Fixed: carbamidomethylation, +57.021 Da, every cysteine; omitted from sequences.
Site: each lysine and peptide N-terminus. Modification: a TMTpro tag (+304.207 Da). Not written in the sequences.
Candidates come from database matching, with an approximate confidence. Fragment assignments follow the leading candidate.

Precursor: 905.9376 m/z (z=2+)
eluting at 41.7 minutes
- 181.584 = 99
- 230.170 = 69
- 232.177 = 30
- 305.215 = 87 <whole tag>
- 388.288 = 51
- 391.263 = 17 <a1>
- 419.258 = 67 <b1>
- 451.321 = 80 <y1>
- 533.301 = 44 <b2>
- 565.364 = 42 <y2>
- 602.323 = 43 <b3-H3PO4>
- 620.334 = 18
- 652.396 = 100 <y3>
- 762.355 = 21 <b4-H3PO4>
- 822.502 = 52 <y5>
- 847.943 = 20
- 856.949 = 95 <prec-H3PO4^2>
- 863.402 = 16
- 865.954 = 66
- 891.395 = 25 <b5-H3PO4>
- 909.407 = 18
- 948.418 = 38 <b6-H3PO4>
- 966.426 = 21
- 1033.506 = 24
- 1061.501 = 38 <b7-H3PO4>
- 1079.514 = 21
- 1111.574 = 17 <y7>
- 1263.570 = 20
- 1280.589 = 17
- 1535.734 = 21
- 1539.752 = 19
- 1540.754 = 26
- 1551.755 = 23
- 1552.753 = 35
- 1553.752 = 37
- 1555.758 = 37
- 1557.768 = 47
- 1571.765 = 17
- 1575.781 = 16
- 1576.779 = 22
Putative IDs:
#1 NNS(+79.97)CEGISNK (99%)
PTMs: phosphorylation on S3 | Chemical formula: C58[13C]14H122N17[15N]4O28PS | Theoretical neutral mass: 1809.8578 Da | Error: +1.6 ppm | Protein's organism: Plasmodium falciparum | Measured neutral mass: 1809.861 Da | Order not fixed by the main ion series: C4-E5, G6-I7

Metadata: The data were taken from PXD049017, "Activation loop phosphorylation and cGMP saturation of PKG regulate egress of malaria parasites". Sample origin: Plasmodium falciparum 3D7. Sample conditions: strain: 3D7; material: schizonts; treatment: compound 2 for 2 h then washout for 15 min; extract: phosphopeptides (SMOAC TiO2 and Fe-NTA), high pH reversed-phase fraction; tmt mix: PKG-GFP control, pkg T695A and pkg T695E lines (rapamycin treated), 3 biological x 2 technical replicates; fraction: 4. Proteins were proteolysed with trypsin. Instrument used: Orbitrap Eclipse. Fragmentation used: HCD.